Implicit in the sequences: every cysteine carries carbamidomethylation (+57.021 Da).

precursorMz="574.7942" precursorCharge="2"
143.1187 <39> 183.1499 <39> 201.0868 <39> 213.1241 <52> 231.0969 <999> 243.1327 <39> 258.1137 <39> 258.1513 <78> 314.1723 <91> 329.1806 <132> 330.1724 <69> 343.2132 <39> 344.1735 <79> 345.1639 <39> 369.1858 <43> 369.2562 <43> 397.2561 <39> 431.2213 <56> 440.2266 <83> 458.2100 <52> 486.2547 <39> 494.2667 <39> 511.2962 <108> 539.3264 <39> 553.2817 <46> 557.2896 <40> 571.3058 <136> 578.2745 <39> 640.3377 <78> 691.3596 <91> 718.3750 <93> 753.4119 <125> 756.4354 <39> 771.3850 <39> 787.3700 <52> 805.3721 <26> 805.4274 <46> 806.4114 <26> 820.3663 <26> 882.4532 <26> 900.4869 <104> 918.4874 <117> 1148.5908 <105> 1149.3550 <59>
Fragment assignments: y2 +PD (231.10), y3 +L (344.17), y4 +S (431.22), y5 +F (578.27), y6 +L (691.36), b3 +SGL (258.15), b4 +A (329.18), b5 +E (458.21), b6 +L (571.31), b7 +F (718.38), b8 +S (805.43), b9 +L (918.49), b5-H2O (440.23), b6-H2O (553.28), b8-H2O (787.37), b9-H2O (900.49), precursor (1148.59), internal AE (201.09), internal EL (243.13), internal LAE (314.17)
Potential peptides:
1) SGLAELFSLPD, 0.99
Mods: none | Error: -2.0 ppm | Matched intensity: 68% | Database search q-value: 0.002 | Neutral mass: 1147.574 Da | Order not fixed by the main ion series: S1-L3, P10-D11

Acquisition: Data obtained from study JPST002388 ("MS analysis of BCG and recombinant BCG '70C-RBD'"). Recorded for this sample: organism: Mycobacterium bovis BCG; medium: Sauton medium; extract: SDS-PAGE gel band, in-gel trypsin digest. Proteins were digested with trypsin. Note that the instrument was TripleTOF 5600.